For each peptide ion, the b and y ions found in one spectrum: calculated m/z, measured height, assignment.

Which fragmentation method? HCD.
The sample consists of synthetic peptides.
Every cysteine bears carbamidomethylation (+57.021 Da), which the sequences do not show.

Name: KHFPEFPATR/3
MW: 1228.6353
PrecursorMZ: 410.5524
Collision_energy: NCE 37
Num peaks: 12
175.119 350 y1
222.632 230 y4^2
266.161 110 b2
276.167 110 y2
347.204 470 y3
409.214 20 y7^2
413.230 230 b3
444.257 999 y4
591.325 120 y5
639.325 90 b5
720.367 30 y6
817.420 30 y7

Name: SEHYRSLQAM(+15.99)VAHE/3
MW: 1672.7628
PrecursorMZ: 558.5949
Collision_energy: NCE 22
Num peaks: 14
148.060 200 y1
217.082 399 b2
285.119 399 y2
354.141 399 b3
437.214 399 b7^2
501.240 799 y9^2
536.762 399 b9^2
579.290 399 y10^2
610.280 200 b10^2
659.814 200 b11^2
660.822 999 y11^2
673.297 200 y6
695.333 399 b12^2
729.351 799 y12^2

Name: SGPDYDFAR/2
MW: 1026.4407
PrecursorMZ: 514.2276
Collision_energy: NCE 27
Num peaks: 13
145.061 40 b2
175.119 20 y1
242.114 10 b3
246.156 20 y2
357.140 30 b4
393.224 60 y3
442.201 999 y7^2
470.712 140 y8^2
508.251 130 y4
520.204 10 b5
671.315 170 y5
786.342 150 y6
883.394 70 y7

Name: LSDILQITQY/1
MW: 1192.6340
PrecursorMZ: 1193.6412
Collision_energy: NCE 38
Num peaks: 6
201.123 210 b2
310.140 20 y2
316.150 999 b3
429.234 460 b4
542.318 100 b5
670.377 50 b6